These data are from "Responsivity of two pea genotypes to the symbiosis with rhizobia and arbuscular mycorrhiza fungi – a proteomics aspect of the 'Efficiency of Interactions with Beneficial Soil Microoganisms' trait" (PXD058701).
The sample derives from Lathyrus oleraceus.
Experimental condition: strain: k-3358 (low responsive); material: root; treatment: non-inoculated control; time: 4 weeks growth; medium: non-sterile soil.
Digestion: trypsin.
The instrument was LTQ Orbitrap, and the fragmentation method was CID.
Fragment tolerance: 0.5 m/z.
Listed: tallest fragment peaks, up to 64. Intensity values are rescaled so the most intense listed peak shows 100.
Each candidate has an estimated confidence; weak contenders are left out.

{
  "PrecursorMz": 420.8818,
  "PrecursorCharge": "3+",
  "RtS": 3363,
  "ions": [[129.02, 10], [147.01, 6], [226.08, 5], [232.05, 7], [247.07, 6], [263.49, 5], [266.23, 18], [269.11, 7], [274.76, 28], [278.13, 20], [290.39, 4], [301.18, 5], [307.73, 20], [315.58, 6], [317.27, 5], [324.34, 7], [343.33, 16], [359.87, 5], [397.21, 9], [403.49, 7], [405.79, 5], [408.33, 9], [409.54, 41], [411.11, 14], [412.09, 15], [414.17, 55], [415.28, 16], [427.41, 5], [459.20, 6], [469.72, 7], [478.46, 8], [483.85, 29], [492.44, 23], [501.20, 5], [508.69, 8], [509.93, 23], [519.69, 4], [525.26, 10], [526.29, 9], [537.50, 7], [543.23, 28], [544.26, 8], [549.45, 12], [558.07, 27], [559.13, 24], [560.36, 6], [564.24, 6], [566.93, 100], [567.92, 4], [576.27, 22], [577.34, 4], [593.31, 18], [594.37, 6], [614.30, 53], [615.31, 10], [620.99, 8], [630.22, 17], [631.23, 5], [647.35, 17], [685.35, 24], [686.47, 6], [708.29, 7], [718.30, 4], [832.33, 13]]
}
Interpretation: KNWFAAQHMK (0.99)
Elemental formula: C58H85N17O13S; Mass error: +0.2 ppm; Cleavages seen: 8 of 9; Protein: Cytochrome b-c1 complex subunit 7 (KIW84_060807, A0A9D4W0N2); Protein positions: 13-22; Stretches of unproven order: Q7-H8
Marked peaks: y_1-H2O = 129.02 | y_1 = 147.01 | b_2-NH3 = 226.08 | y_2 = 278.13 | y_5^2 = 307.73 | b_5^2 = 324.34 | y_6^2 = 343.33 | b_6^2 = 359.87 | y_3-H2O = 397.21 | b_3-H2O = 411.11 | b_3-NH3 = 412.09 | b_8^2 = 492.44 | y_8^2 = 509.93 | y_4-H2O = 525.26 | y_4 = 543.23 | y_4+i = 544.26 | y_9^2 = 566.93 | b_4 = 576.27 | b_4+i = 577.34 | y_5 = 614.30 | y_5+i = 615.31 | b_5 = 647.35 | y_6 = 685.35 | y_6+i = 686.47 | b_6 = 718.30 | y_7 = 832.33